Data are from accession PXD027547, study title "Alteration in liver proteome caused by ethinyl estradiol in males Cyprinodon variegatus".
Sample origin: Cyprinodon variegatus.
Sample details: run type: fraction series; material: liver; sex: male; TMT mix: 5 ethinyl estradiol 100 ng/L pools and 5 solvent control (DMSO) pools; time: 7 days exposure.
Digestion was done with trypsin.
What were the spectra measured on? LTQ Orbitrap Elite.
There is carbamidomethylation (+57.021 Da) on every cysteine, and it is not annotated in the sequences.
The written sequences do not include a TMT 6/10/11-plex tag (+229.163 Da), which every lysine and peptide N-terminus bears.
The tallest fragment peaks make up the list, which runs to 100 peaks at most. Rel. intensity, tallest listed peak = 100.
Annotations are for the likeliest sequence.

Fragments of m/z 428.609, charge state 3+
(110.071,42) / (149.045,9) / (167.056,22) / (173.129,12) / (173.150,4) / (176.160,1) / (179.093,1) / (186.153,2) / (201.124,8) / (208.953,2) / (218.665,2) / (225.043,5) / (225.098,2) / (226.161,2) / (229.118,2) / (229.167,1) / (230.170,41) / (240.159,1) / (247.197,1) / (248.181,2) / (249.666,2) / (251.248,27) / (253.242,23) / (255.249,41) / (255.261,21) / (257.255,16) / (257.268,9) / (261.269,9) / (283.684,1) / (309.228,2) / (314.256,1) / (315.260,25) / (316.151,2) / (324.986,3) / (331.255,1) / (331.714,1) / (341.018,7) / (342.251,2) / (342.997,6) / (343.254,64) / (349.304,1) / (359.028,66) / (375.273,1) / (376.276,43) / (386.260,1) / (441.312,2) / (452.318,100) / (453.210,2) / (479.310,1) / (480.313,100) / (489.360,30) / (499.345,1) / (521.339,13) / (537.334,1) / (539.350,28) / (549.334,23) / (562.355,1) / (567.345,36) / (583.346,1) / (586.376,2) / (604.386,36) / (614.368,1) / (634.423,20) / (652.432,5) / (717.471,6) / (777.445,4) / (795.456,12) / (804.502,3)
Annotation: {"y1": 376.276, "y2": 489.360, "y3": 604.386, "y4": 717.471, "y5": 804.502, "b1": 343.254, "b2": 480.313, "b3": 567.345, "b5": 795.456, "y3-H2O": 586.376, "b3-H2O": 549.334, "b4-H2O++": 331.714, "b5-H2O": 777.445, "a1": 315.260, "a2": 452.318, "a3": 539.350, "SL-CO internal": 173.129, "SL internal": 201.124, "HS internal": 225.098, "LD internal": 229.118, "SLD internal": 316.151, "HSLD internal": 453.210, "imm. H": 110.071, "tag ion": 230.170}
Possible identities:
1. LHSLDLK (prob. 99%)
Mods: only the fixed ones | Elemental formula: C53[13C]8H104N12[15N]2O15 | Calculated monoisotopic mass: 1282.8015 Da | Intensity explained: 64% | Backbone bonds with an ion: 6 of 6 | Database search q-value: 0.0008 | Measured neutral mass: 1282.805 Da